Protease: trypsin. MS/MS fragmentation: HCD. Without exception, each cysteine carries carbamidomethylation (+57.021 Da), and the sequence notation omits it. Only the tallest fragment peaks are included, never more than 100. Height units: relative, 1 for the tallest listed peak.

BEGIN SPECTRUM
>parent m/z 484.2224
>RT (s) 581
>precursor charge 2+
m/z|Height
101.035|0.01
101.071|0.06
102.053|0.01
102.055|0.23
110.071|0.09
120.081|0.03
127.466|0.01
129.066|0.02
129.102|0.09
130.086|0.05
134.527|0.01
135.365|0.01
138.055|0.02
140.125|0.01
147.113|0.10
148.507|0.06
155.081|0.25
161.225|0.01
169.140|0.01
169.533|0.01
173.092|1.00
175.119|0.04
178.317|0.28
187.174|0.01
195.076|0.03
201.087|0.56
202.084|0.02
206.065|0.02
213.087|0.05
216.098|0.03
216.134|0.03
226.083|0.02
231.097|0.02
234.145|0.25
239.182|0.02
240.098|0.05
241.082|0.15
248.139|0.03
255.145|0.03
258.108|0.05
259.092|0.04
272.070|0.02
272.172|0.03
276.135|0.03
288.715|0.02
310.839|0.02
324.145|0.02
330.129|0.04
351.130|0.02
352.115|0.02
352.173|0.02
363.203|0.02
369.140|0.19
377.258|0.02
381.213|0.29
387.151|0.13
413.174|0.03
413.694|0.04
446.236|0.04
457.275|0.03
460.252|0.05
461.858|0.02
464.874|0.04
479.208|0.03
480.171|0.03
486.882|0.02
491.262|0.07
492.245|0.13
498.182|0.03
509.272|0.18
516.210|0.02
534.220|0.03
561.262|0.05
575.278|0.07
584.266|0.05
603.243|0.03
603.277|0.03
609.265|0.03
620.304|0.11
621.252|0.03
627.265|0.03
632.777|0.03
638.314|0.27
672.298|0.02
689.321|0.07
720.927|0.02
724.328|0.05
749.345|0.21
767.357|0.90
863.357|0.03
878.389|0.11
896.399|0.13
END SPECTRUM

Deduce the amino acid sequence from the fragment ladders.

The precursor at m/z 484.2224, charge 2+, has a neutral mass of 966.430 Da.

y ions read from the C-terminal end; the starting point is water plus a proton (19.018):
y1 147.113: +128.095 = K
y2 234.145: +87.032 = S
y3 381.213: +147.068 = F
y4 509.272: +128.059 = Q
y5 638.314: +129.042 = E
y6 767.357: +129.043 = E
y7 896.399: +129.042 = E
What is left from the last y ion to MH+: 71.04 = A

b ladder as read from the N-terminus, with a proton (1.007) as the base:
b2 201.087: +200.080 = a gap consistent with A + E
b3 330.129: +129.042 = E

Match: AEEEQFSK, calculated mass 966.429 Da.

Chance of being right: 0.99
Identified fragments: imm. Q 101.071 | imm. E 102.055 | imm. F 120.081 | y1-H2O 129.102 | y1-NH3 130.086 | y1 147.113 | a2 173.092 | b2 201.087 | y2-H2O 216.134 | internal-EE-CO 231.097 | y2 234.145 | internal-EQ-H2O 240.098 | internal-EE-H2O 241.082 | internal-QF-CO 248.139 | internal-EQ 258.108 | internal-EE 259.092 | internal-QF 276.135 | b3 330.129 | y3-H2O 363.203 | internal-EEQ-H2O 369.140 | y3 381.213 | internal-EEQ 387.151 | y4-H2O 491.262 | y4-NH3 492.245 | y4 509.272 | internal-EEQF 534.220 | y5-H2O 620.304 | y5 638.314 | y6-H2O 749.345 | y6 767.357 | y7-H2O 878.389 | y7 896.399